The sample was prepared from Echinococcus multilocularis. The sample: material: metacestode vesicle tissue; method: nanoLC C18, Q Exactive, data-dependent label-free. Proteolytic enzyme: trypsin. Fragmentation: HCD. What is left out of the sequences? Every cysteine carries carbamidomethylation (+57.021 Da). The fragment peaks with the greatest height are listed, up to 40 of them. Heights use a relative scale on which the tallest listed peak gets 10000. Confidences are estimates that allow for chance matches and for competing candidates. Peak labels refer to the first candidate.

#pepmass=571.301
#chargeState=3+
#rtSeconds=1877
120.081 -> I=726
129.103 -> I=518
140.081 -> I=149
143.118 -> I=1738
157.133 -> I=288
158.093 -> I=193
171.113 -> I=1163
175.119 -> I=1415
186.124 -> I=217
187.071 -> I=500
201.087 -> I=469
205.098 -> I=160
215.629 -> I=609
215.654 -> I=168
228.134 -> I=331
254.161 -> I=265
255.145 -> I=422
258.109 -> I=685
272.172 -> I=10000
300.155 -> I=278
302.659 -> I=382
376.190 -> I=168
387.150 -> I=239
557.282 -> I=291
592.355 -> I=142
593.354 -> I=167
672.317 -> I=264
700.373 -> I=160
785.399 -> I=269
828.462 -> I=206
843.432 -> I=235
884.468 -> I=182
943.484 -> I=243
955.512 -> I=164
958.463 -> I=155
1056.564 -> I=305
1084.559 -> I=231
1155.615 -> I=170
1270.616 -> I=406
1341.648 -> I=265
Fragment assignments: 175.119 [y1 +R] | 272.172 [y2 +P] | 828.462 [y7] | 943.484 [y8 +D] | 1056.564 [y9 +L] | 171.113 [b2 +VA] | 228.134 [b3 +G] | 158.093 [y1-17] | 254.161 [y2-18] | 255.145 [y2-17] | 143.118 [a2] | 187.071 [internal-GE] | 201.087 [internal-EA] | 258.109 [internal-AGE] | 300.155 [internal-AEV] | 387.150 [internal-GEAE]
Peptide: VAGEAEVLDKLEADPR - 99%
Chemical formula: C73H122N20O27
Calculated mass: 1710.8788 Da
Source protein: histidine--tRNA ligase (EmuJ_001008100, A0A068YCT0)
Position in protein: 269-284
Protein's organism: Echinococcus multilocularis
Stretches of unproven order: V1-A2, E4-V7, K10-D14